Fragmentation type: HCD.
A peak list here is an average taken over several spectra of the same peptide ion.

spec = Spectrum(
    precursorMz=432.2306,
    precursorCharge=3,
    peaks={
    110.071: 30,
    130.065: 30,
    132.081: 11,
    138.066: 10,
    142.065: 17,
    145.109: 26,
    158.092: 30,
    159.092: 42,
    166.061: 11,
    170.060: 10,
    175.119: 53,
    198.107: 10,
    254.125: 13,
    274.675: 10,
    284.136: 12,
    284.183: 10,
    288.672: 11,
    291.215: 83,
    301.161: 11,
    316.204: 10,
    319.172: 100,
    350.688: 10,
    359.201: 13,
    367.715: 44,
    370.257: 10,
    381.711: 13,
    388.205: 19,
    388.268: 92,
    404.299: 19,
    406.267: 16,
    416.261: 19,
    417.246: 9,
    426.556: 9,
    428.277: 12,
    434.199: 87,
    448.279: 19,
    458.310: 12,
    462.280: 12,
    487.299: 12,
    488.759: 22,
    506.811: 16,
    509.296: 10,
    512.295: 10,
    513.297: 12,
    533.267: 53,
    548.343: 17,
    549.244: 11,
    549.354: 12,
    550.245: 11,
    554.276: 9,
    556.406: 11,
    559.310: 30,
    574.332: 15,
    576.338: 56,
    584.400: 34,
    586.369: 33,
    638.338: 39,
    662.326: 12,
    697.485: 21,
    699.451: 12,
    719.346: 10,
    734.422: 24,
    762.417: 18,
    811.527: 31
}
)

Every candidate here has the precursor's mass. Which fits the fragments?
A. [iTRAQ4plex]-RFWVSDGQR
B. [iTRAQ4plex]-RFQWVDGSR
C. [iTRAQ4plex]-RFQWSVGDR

B
How many b and y ions does each candidate match? 2 for A, 11 for B and 8 for C.

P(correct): 99%
Assignments: intact tag 145.109, y1-NH3 158.092, imm. W 159.092, y1 175.119, b3^2 288.672, y3-H2O 301.161, y3 319.172, b4^2 381.711, parent-NH3^3 426.556, y4 434.199, b2 448.279, b6^2 488.759, y5 533.267, a3 548.343, a3 iso1 549.354, b3-NH3 559.310, b3 576.338, y6 719.346, a4 734.422, b4 762.417